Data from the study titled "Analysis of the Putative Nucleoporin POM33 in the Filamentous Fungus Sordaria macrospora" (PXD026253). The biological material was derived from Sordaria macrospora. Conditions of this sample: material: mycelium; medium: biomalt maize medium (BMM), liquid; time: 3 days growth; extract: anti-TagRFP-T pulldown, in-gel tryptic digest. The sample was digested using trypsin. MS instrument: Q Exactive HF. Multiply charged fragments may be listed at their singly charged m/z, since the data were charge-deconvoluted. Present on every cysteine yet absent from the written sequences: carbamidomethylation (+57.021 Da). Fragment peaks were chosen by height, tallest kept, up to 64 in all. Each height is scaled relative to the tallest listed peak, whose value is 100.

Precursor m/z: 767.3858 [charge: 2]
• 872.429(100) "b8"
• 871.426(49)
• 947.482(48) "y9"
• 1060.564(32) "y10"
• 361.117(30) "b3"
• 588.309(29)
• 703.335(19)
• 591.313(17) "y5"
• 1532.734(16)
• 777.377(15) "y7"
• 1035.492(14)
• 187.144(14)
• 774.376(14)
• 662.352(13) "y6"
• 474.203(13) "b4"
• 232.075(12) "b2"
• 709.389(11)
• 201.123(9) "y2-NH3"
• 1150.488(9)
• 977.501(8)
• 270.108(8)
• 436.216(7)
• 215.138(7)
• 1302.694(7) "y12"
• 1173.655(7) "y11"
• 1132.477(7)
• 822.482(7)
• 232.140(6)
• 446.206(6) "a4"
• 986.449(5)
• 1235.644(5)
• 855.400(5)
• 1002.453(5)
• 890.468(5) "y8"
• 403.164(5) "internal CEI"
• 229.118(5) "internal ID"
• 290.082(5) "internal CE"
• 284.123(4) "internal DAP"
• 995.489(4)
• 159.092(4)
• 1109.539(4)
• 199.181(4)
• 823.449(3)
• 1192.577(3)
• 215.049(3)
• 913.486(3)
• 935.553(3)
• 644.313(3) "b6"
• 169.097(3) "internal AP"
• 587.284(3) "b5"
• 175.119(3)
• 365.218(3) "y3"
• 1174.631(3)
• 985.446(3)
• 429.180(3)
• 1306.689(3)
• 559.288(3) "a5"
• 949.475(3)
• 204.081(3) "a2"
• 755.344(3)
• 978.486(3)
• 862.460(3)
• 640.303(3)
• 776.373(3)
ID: ACEILGIDAPEFAK (99%)
PTMs: only the fixed ones | Calculated monoisotopic mass: 1532.7545 Da | Precursor error: +1.7 ppm | Intensity explained: 53% | Bonds covered: 9 of 13 | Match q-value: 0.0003 | Source protein: Uncharacterized protein (SMACR_04508, A0A8S8ZUT6) | Organism: Sordaria macrospora | Observed mass: 1532.757 Da | Residues the ladder does not order: A1-C2, P10-E11, F12-K14